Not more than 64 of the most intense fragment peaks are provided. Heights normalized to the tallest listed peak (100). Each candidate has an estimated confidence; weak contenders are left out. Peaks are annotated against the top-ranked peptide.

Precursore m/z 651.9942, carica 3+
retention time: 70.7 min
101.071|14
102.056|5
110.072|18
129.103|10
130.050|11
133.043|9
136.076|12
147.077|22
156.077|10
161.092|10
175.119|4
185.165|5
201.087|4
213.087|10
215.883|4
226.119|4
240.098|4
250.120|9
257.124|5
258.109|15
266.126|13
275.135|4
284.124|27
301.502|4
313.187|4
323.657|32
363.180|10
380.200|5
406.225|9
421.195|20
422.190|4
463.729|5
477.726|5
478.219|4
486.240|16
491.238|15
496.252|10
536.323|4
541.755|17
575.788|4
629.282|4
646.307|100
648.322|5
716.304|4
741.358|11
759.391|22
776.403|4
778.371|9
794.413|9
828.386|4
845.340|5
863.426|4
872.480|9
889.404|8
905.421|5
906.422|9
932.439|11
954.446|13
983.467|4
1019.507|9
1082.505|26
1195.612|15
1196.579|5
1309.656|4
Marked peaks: 646.307 = y5; 323.657 = y5 2+; 1082.505 = b10; 759.391 = y6; 421.195 = y3; 110.072 = immonium H; 541.755 = b10 2+; 491.238 = int PQHQ; 101.071 = immonium Q; 954.446 = b9; 266.126 = y2-H2O; 156.077 = y1; 363.180 = int PQH; 133.043 = immonium C(cam); 794.413 = b8; 872.480 = y7; 185.165 = a2; 380.200 = y6 2+; 477.726 = b9 2+; 226.119 = int PQ; 275.135 = y4 2+; 776.403 = b8-H2O; 629.282 = y5-NH3; 536.323 = b5
Top hit: VLSHVNSGC[Carbamidomethyl]QLLPQHQH
Estimated probability: 0.99
Modified residues: carbamidomethylation on C9
Molecular formula: C83H132N28O25S
Error: -1.6 ppm
Matched intensity: 54%
Taxon: Gallus gallus
Termini: one end was not made by the enzyme

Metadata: Digestion: trypsin. The fragmentation method was HCD, and the measurements were made on Q Exactive.